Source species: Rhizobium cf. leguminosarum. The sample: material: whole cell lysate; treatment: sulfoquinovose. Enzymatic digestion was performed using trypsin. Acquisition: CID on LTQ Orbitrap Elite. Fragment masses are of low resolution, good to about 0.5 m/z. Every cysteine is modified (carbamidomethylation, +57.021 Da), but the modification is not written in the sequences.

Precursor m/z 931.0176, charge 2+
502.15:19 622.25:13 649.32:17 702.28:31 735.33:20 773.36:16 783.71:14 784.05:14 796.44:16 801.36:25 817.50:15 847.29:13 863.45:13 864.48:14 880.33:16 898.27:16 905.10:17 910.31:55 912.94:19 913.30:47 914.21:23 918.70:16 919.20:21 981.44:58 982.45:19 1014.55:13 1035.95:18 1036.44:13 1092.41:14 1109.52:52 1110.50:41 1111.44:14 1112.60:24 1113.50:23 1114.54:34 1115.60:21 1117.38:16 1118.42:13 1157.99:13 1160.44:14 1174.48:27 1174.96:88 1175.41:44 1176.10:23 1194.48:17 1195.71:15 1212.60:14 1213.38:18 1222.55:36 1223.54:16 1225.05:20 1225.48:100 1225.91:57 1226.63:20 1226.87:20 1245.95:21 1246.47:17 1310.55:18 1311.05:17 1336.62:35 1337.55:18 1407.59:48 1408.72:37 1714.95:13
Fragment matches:
- 502.15: y4
- 649.32: y5
- 796.44: y6
- 910.31: y7
- 981.44: y8
- 1109.52: y9
- 1222.55: y10
- 1336.62: y11
- 1407.59: y12
- 880.33: b9
- 1212.60: b12
- 1714.95: b16
- 622.25: b7-NH3
- 735.33: b8-NH3
- 863.45: b9-NH3
- 982.45: y8 13C
- 1110.50: y9 13C
- 1223.54: y10 13C
- 1337.55: y11 13C
- 1408.72: y12 13C
Putative IDs:
- LGLAVANLQANFFNQIK (prob. 0.99)
Modifications: none
Chemical formula: C86H137N23O23
Precursor error: -2.8 ppm
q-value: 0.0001
Observed mass: 1860.021 Da